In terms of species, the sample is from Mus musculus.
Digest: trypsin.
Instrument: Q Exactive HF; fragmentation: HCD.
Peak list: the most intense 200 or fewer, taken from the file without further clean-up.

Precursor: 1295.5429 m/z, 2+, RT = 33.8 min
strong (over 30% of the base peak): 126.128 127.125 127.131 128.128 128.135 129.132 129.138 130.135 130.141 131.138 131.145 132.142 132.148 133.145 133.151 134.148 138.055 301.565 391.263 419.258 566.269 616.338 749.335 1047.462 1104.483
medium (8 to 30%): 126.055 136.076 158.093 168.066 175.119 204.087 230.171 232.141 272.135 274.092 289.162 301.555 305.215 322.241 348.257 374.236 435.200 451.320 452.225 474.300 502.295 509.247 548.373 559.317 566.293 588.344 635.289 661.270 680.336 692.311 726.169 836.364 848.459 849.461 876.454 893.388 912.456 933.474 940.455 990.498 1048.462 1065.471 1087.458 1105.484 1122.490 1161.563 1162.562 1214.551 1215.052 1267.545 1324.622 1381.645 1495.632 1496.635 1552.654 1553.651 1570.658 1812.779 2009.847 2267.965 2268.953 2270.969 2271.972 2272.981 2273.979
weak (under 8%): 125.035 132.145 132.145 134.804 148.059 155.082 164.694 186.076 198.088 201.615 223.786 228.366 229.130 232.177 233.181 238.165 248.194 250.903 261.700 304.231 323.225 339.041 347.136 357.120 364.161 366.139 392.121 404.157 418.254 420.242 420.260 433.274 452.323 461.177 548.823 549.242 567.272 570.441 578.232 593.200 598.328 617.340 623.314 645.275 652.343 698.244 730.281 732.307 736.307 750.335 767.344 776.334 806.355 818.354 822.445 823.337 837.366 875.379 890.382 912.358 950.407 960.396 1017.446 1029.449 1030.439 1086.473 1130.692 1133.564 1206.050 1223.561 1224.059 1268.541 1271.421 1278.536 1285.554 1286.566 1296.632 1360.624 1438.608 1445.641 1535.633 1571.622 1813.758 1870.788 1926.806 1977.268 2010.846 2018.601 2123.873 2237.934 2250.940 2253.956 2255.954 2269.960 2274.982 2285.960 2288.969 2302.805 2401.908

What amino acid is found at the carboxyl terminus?
Arginine, R.

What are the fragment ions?
175.119 y1 | 232.141 y2 | 289.162 y3 | 452.225 y4 | 509.247 y5 | 566.269 y6 | 419.258 b1 | 566.293 b2 | 623.314 b3 | 680.336 b4 | 940.455 b6 | 1445.641 b12 | 158.093 y1-NH3 | 272.135 y3-NH3 | 435.200 y4-NH3 | 549.242 y6-NH3 | 635.289 y7-H3PO4 | 692.311 y8-H3PO4 | 749.335 y9-H3PO4 | 836.364 y10-H3PO4 | 893.388 y11-H3PO4 | 950.407 y12-H3PO4 | 1047.462 y13-H3PO4 | 1104.483 y14-H3PO4 | 1267.545 y15-H3PO4 | 1438.608 y17-H3PO4 | 1495.632 y18-H3PO4 | 1552.654 y19-H3PO4 | 1812.779 y21-H3PO4 | 502.295 b2-CH4SO | 559.317 b3-CH4SO | 616.338 b4-CH4SO | 876.454 b6-CH4SO | 933.474 b7-CH4SO | 990.498 b8-CH4SO | 1161.563 b10-CH4SO | 1324.622 b11-CH4SO | 1381.645 b12-CH4SO | 2237.934 b22-CH4SO | 391.263 a1 | 652.343 a4 | 912.456 a6 | 155.082 GP internal | 136.076 imm Y | 305.215 tag ion | 126.128 tag reporter | 127.125 tag reporter | 127.131 tag reporter | 128.128 tag reporter | 128.135 tag reporter | 129.132 tag reporter | 129.138 tag reporter | 130.135 tag reporter | 130.141 tag reporter | 131.138 tag reporter | 131.145 tag reporter | 132.142 tag reporter | 132.145 tag reporter | 132.145 tag reporter | 132.148 tag reporter | 133.145 tag reporter | 133.151 tag reporter | 134.148 tag reporter | 420.260 b1 isotope | 567.272 y6 isotope | 617.340 b4-CH4SO isotope | 750.335 y9-H3PO4 isotope | 837.366 y10-H3PO4 isotope | 1048.462 y13-H3PO4 isotope | 1105.484 y14-H3PO4 isotope | 1162.562 b10-CH4SO isotope | 1268.541 y15-H3PO4 isotope | 1496.635 y18-H3PO4 isotope | 1553.651 y19-H3PO4 isotope

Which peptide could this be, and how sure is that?
(tmtpro)-NM(ox)GGPYGGGNYGPGGSGGS(ph)GGYGGR (prob. 0.99)

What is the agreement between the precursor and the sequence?
The deviation from the calculated m/z of 1295.5405 is +1.8 ppm.